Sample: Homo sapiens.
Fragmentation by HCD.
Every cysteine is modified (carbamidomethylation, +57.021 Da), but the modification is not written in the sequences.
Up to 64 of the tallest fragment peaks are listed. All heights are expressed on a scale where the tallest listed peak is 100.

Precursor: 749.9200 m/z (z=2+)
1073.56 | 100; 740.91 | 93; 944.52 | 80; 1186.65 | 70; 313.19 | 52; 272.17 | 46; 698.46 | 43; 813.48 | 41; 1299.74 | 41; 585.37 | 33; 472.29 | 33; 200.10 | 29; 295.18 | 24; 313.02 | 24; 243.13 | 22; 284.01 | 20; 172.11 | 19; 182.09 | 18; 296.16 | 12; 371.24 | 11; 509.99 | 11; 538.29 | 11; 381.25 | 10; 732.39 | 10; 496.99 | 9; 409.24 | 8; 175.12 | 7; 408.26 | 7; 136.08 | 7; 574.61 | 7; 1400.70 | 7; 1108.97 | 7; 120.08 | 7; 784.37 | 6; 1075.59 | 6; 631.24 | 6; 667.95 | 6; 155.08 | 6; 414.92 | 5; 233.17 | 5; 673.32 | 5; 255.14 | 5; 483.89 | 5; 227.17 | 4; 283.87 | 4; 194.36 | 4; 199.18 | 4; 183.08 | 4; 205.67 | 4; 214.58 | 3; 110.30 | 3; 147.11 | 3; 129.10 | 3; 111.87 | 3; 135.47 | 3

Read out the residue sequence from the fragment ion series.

The precursor, m/z 749.9200 with charge state 2+, has neutral mass 1497.825 Da.

Reading the y ions from the C-terminus, with water plus a proton (19.018) as the start:
y1 175.12: +156.10 = R
y2 272.17: +97.05 = P
y3 371.24: +99.07 = V
y4 472.29: +101.05 = T
y5 585.37: +113.08 = L/I
y6 698.46: +113.09 = L/I
y7 813.48: +115.02 = D
y8 944.52: +131.04 = M
y9 1073.56: +129.04 = E
y10 1186.65: +113.09 = L/I
y11 1299.74: +113.09 = L/I
Intact peptide (MH+) less the final y ion: 199.09 = a gap that may be A + Q (this step gives no order)

b ions in order from the N-terminus, measured from a proton (1.007):
b2 200.10: +199.09 = a gap that may be A + Q (this step gives no order)
b3 313.19: +113.09 = L/I

Combined: [199.09 Da]LLEMDLLTVPR. These steps give only the mass of each gap. I and L are not distinguished.

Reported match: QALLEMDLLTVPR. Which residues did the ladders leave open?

QA accounts for the 199.09 gap (calc. 199.096).
The whole peptide comes to 1497.823 Da, against 1497.825 measured.

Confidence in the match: confident, 99%
Fragment matches: 172.11 (a2); 175.12 (y1); 182.09 (b2-H2O); 183.08 (b2-NH3); 199.18 (internal LL-CO); 200.10 (b2); 227.17 (internal LL); 243.13 (internal LE); 255.14 (y2-NH3); 272.17 (y2); 295.18 (b3-H2O); 296.16 (b3-NH3); 313.19 (b3); 371.24 (y3); 408.26 (b4-H2O); 409.24 (b4-NH3); 472.29 (y4); 538.29 (b5-NH3); 585.37 (y5); 698.46 (y6); 740.91 (precursor-H2O^2); 813.48 (y7); 944.52 (y8); 1073.56 (y9); 1186.65 (y10); 1299.74 (y11)